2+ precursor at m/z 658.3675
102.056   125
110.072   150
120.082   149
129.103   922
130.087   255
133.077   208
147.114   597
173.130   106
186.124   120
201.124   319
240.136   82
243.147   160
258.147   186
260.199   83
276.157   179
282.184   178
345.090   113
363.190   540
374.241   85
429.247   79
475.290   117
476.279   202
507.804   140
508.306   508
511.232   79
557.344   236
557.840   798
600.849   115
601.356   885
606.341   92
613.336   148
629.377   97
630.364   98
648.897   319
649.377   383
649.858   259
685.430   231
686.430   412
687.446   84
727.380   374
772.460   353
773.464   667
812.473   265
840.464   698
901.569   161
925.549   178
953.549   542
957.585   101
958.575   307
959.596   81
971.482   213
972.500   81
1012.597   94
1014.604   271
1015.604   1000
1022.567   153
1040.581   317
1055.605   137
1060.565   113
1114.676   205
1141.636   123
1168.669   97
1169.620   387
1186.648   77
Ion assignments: 102.056 imm. E, 129.103 y1-H2O, 130.087 y1-NH3, 147.114 y1, 258.147 y2-H2O, 276.157 y2, 363.190 y3, 476.279 y4, 613.336 b5, 649.858 prec-NH3^2, 727.380 b6, 812.473 a7, 840.464 b7, 925.549 a8, 953.549 b8, 1022.567 b9-H2O, 1040.581 b9, 1060.565 y9, 1141.636 a10, 1169.620 b10
Best hit: VREVENILSEK (prob. 0.99)
Elemental formula: C56H98N16O20; Calculated mass: 1314.7143 Da; Precursor mass error: +4.6 ppm; Intensity explained: 39%

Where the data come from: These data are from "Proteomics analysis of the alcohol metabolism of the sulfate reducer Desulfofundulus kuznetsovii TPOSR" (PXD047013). Source organism: Desulfofundulus sp. TPOSR. Conditions of this sample: strain: TPOSR (DSM 110707); genome: GCF_011393055.1; material: cells; time: mid-exponential phase. Proteolysis was carried out with trypsin. Run on Orbitrap Exploris 480, fragmented with HCD.